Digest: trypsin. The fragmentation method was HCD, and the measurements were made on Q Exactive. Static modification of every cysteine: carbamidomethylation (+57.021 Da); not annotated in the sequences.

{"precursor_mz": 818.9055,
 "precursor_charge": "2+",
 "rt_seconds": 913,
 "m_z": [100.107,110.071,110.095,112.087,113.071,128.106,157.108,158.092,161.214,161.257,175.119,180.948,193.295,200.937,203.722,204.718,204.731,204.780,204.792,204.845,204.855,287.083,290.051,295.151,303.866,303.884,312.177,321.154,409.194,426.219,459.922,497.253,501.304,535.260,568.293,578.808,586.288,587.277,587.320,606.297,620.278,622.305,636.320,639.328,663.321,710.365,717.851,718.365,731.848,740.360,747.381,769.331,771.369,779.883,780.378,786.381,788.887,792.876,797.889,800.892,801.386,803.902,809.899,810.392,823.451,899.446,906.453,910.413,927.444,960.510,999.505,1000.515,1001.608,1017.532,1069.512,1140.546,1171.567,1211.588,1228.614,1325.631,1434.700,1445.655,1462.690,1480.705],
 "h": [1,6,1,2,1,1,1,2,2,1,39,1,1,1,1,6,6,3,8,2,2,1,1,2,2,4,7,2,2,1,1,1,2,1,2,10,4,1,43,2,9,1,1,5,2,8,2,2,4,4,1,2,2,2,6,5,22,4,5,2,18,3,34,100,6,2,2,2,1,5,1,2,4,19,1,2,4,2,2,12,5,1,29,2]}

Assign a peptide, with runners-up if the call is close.
GSGFDRGHLAAAANHR [confident]

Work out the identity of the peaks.
parent-NH3++ 810.392, y11++ 587.320, y1+ 175.119, parent-H2O++ 809.899, b15+ 1462.690, y10+ 1017.532, b14+ 1325.631, y11-NH3++ 578.808, b6+ 620.278, y7+ 710.365, y2+ 312.177, H immonium 110.071, y8+ 823.451, a15+ 1434.700, y9+ 960.510, y6+ 639.328, b15++ 731.848, y1-NH3+ 158.092, b12+ 1140.546, y13++ 718.365, y2-NH3+ 295.151, b14++ 663.321, y5+ 568.293, b13+ 1211.588, R-NH3 immonium 112.087, b9-NH3+ 910.413, b13++ 606.297, a9+ 899.446, y3-NH3+ 409.194, b9+ 927.444, b11+ 1069.512, y6-NH3+ 622.305, b15-NH3+ 1445.655, y3+ 426.219, y12-NH3++ 636.320, y4+ 497.253, b11++ 535.260, y1-H2O+ 157.108

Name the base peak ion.
Peak at m/z 810.392, assigned parent-NH3++: the whole peptide after loss of ammonia.

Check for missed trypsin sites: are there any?
Total missed: 1 (after R6).